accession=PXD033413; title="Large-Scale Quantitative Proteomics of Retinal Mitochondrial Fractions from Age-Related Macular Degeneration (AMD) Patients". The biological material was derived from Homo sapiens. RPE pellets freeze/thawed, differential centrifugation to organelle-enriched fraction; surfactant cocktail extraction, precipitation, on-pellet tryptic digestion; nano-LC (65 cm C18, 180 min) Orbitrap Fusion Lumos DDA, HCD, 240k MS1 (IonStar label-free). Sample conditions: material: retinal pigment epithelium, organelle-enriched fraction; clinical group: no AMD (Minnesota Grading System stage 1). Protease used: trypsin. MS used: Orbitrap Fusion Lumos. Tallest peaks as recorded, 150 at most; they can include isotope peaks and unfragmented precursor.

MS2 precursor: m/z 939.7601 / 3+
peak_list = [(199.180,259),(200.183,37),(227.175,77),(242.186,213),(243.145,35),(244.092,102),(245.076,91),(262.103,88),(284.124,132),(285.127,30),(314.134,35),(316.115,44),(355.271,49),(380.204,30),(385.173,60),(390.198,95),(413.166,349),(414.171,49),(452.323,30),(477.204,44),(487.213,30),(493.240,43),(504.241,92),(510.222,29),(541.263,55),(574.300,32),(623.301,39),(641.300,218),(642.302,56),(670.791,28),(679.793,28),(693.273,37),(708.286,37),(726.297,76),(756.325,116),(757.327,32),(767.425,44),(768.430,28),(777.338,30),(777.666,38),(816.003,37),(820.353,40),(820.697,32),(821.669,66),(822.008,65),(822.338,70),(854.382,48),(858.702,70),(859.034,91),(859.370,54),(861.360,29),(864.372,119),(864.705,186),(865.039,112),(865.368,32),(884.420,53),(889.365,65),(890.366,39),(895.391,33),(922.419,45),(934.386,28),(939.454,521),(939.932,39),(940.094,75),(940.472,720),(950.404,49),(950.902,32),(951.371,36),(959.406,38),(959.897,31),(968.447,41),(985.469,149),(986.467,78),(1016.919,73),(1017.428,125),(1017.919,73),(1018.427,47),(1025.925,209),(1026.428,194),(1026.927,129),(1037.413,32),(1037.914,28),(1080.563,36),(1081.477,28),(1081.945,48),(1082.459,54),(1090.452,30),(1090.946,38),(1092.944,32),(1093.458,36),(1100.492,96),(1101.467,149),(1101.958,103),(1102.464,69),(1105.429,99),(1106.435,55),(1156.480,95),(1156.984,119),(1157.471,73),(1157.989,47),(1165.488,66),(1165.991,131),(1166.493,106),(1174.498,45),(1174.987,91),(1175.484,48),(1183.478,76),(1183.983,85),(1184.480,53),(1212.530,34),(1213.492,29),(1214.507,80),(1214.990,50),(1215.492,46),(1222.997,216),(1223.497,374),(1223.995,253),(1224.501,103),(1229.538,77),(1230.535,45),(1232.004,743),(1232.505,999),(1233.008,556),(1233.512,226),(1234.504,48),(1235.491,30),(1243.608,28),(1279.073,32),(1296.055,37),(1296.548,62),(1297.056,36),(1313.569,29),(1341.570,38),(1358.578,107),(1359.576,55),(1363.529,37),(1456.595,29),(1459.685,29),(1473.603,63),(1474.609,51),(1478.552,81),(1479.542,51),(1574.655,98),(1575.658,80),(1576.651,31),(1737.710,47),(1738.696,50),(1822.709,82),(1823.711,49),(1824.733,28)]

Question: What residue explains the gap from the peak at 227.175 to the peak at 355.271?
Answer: The residue mass of lysine (K) is 128.095, which matches the gap of 128.096.

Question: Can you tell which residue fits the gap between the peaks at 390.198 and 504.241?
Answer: Observed difference: 114.043. Matching residue: asparagine (N). Residue mass: 114.043.

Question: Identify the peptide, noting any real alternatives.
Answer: LLKPGEEPSEYTDEEDTKDHNKQD
Chance of being right: 99%

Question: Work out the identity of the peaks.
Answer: y2 262.10, y3 390.20, y4 504.24, y5 641.30, y6 756.33, y7 884.42, y8 985.47, y8²⁺ 493.24, y9 1100.49, y10 1229.54, y11 1358.58, y11²⁺ 679.79, y12 1473.60, y13 1574.66, y14 1737.71, y17²⁺ 1025.93, y18²⁺ 1090.45, y20²⁺ 1183.48, y21²⁺ 1232.00, y21³⁺ 821.67, y22²⁺ 1296.06, y22³⁺ 864.37, b2 227.18, b3 355.27, b4 452.32, b7 767.43, b10 1080.56, b11 1243.61, b13 1459.69, y2-H2O 244.09, y2-NH3 245.08, y4-NH3 487.21, y8-NH3 968.45, y11-H2O²⁺ 670.79, y17-H2O²⁺ 1016.92, y21-H2O²⁺ 1223.00, y21-NH3²⁺ 1223.50, a2 199.18, int(LK) 242.19, int(NK) 243.15, int(PGE) 284.12, int(EPS) 314.13, int(GEE) 316.12, int(HNK) 380.20, int(PGEE) 413.17, int(PGEEP) 510.22, int(PSEYTD) 693.27, a2 13C 200.18, int(PGE) 13C 285.13, int(PGEE) 13C 414.17, y5 13C 642.30, y6 13C 757.33, b7 13C 768.43, y21³⁺ 13C 822.01, y21³⁺ 13C2 822.34, y22³⁺ 13C 864.71, y22³⁺ 13C2 865.04, y22³⁺ 13C3 865.37, y8 13C 986.47, y17-H2O²⁺ 13C 1017.43, y17²⁺ 13C 1026.43, y17²⁺ 13C2 1026.93, y18²⁺ 13C 1090.95, y20²⁺ 13C 1183.98, y20²⁺ 13C2 1184.48, y21-NH3²⁺ 13C 1224.00, y21-NH3²⁺ 13C2 1224.50, y10 13C 1230.54, y21²⁺ 13C 1232.51, y21²⁺ 13C2 1233.01, y21²⁺ 13C3 1233.51, y22²⁺ 13C 1296.55, y22²⁺ 13C2 1297.06, y11 13C 1359.58, y12 13C 1474.61, y13 13C 1575.66, y13 13C2 1576.65